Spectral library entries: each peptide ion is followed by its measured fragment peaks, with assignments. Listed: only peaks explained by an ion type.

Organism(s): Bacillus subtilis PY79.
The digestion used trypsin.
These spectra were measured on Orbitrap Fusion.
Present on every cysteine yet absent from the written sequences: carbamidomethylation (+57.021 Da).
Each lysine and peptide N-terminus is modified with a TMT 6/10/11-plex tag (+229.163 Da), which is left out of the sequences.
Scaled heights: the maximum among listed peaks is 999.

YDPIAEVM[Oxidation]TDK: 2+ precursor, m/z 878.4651
230.171, Intensität 999 = whole tag
376.277, Intensität 585 = y1
508.263, Intensität 508 = b2
136.076, Intensität 275 = immonium Y
1184.682, Intensität 170 = y9-CH4SO
918.482, Intensität 122 = b6
789.439, Intensität 110 = b5
393.235, Intensität 106 = b1
491.305, Intensität 105 = y2
365.240, Intensität 77 = a1
974.543, Intensität 76 = y7-CH4SO
675.391, Intensität 73 = y4-CH4SO
718.402, Intensität 70 = b4
690.408, Intensität 69 = a4
989.553, Intensität 66 = a7
903.507, Intensität 57 = y6-CH4SO
592.353, Intensität 54 = y3
605.317, Intensität 51 = b3
774.459, Intensität 48 = y5-CH4SO
1017.553, Intensität 40 = b7
Conf.: 0.99

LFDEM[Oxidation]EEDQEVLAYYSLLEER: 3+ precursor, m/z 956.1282
230.170, Intensität 999 = whole tag
1143.570, Intensität 853 = y9
734.395, Intensität 749 = b4
1072.531, Intensität 708 = y8
881.430, Intensität 540 = b5
605.351, Intensität 474 = b3
1256.655, Intensität 460 = y10
136.076, Intensität 454 = immonium Y
175.119, Intensität 448 = y1
1010.472, Intensität 441 = b6
120.081, Intensität 388 = immonium F
909.468, Intensität 369 = y7
1511.643, Intensität 355 = b10
1254.543, Intensität 250 = b8
1139.517, Intensität 250 = b7
102.055, Intensität 207 = immonium E
1190.546, Intensität 195 = b8-CH4SO
746.407, Intensität 191 = y6
304.162, Intensität 185 = y2
946.470, Intensität 178 = b6-CH4SO
490.323, Intensität 153 = b2
343.254, Intensität 144 = b1
817.432, Intensität 110 = b5-CH4SO
398.169, Intensität 110 = internal AYY
101.071, Intensität 105 = immonium Q
546.287, Intensität 96 = y4
433.206, Intensität 95 = y3
659.375, Intensität 91 = y5
373.135, Intensität 87 = internal EDQ
706.400, Intensität 84 = a4
355.126, Intensität 80 = internal EDQ-H2O
414.169, Intensität 79 = internal YYS
Conf.: 0.90

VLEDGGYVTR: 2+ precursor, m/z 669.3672
652.343, Intensität 999 = y6
230.171, Intensität 735 = whole tag
800.437, Intensität 637 = b6
963.500, Intensität 534 = b7
1009.496, Intensität 515 = y9
686.394, Intensität 345 = b4
175.119, Intensität 319 = y1
935.505, Intensität 317 = a7
329.239, Intensität 299 = b1
136.076, Intensität 285 = immonium Y
301.244, Intensität 253 = a1
767.370, Intensität 209 = y7
896.412, Intensität 149 = y8
442.324, Intensität 143 = b2
259.141, Intensität 135 = y2-NH3
571.367, Intensität 120 = b3
1062.568, Intensität 103 = b8
158.093, Intensität 80 = y1-NH3
743.415, Intensität 77 = b5
772.442, Intensität 54 = a6
278.114, Intensität 50 = internal GGY
276.167, Intensität 49 = y2
660.362, Intensität 47 = parent-H2O²⁺
358.209, Intensität 46 = y3-NH3
1034.573, Intensität 44 = a8
201.124, Intensität 42 = internal VT
393.141, Intensität 40 = internal DGGY
543.372, Intensität 38 = a3
750.344, Intensität 33 = y7-NH3
375.236, Intensität 30 = y3
878.403, Intensität 29 = y8-H2O
112.087, Intensität 27 = immonium R-NH3
595.322, Intensität 24 = y5
635.319, Intensität 23 = y6-NH3
358.162, Intensität 22 = internal LED
782.427, Intensität 22 = b6-H2O
634.334, Intensität 21 = y6-H2O
945.482, Intensität 20 = b7-H2O
414.329, Intensität 20 = a2
538.300, Intensität 18 = y4
377.183, Intensität 17 = internal GGYV
157.109, Intensität 16 = y1-H2O
263.140, Intensität 15 = internal YV
Conf.: 0.99

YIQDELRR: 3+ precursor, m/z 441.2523
393.234, Intensität 999 = b1
230.170, Intensität 979 = whole tag
175.119, Intensität 866 = y1
136.076, Intensität 760 = immonium Y
573.350, Intensität 534 = y4
506.319, Intensität 478 = b2
444.306, Intensität 447 = y3
365.239, Intensität 347 = a1
749.404, Intensität 318 = b4
478.323, Intensität 285 = a2
556.322, Intensität 197 = y4-NH3
427.278, Intensität 193 = y3-NH3
799.410, Intensität 180 = y6-NH3
671.349, Intensität 170 = y5-NH3
314.194, Intensität 160 = y2-NH3
929.517, Intensität 154 = y7
112.087, Intensität 147 = immonium R-NH3
634.377, Intensität 131 = b3
912.493, Intensität 123 = y7-NH3
158.092, Intensität 116 = y1-NH3
101.071, Intensität 113 = immonium Q
278.172, Intensität 97 = y4-H2O²⁺
878.446, Intensität 93 = b5
102.055, Intensität 92 = immonium E
313.209, Intensität 69 = y2-H2O
399.235, Intensität 50 = internal ELR
514.262, Intensität 46 = internal DELR
331.220, Intensität 45 = y2
688.379, Intensität 41 = y5
Conf.: 0.99

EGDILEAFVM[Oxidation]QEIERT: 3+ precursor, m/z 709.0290
644.347, Intensität 999 = b4
957.508, Intensität 995 = b7
886.474, Intensität 815 = b6
531.263, Intensität 798 = b3
757.432, Intensität 699 = b5
858.435, Intensität 424 = y7-CH4SO
1104.575, Intensität 364 = b8
120.081, Intensität 346 = immonium F
775.396, Intensität 247 = y6
518.295, Intensität 165 = y4
922.432, Intensität 155 = y7
647.338, Intensität 134 = y5
276.167, Intensität 124 = y2
405.210, Intensität 97 = y3
1175.608, Intensität 95 = y10-CH4SO
102.055, Intensität 94 = y1-H2O
758.372, Intensität 86 = y6-NH3
243.135, Intensität 76 = internal LE
1076.583, Intensität 70 = a8
1021.500, Intensität 67 = y8
616.352, Intensität 64 = a4
729.437, Intensität 62 = a5
1304.651, Intensität 54 = y11-CH4SO
929.515, Intensität 51 = a7
219.150, Intensität 43 = internal FV-CO
276.102, Intensität 38 = internal M[Oxidation]Q
359.214, Intensität 37 = b1
230.171, Intensität 36 = whole tag
1203.643, Intensität 35 = b9
191.118, Intensität 33 = internal AF-CO
1168.568, Intensität 32 = y9
629.328, Intensität 30 = y5-H2O
405.145, Intensität 30 = internal M[Oxidation]QE
258.109, Intensität 29 = internal QE
259.141, Intensität 26 = y2-NH3
219.113, Intensität 25 = internal AF
1086.563, Intensität 22 = b8-H2O
215.140, Intensität 21 = internal LE-CO
247.112, Intensität 20 = internal VM[Oxidation]
939.498, Intensität 20 = b7-H2O
286.152, Intensität 18 = internal ER
247.145, Intensität 17 = internal FV
1003.518, Intensität 16 = b15²⁺
416.236, Intensität 15 = b2
528.279, Intensität 14 = internal EIER
201.088, Intensität 14 = internal EA
1239.602, Intensität 14 = y10
1543.788, Intensität 13 = b12-CH4SO
173.092, Intensität 13 = internal EA-CO
387.200, Intensität 12 = y3-H2O
375.171, Intensität 12 = internal VM[Oxidation]Q
757.384, Intensität 11 = y6-H2O
388.184, Intensität 11 = y3-NH3
Conf.: 0.99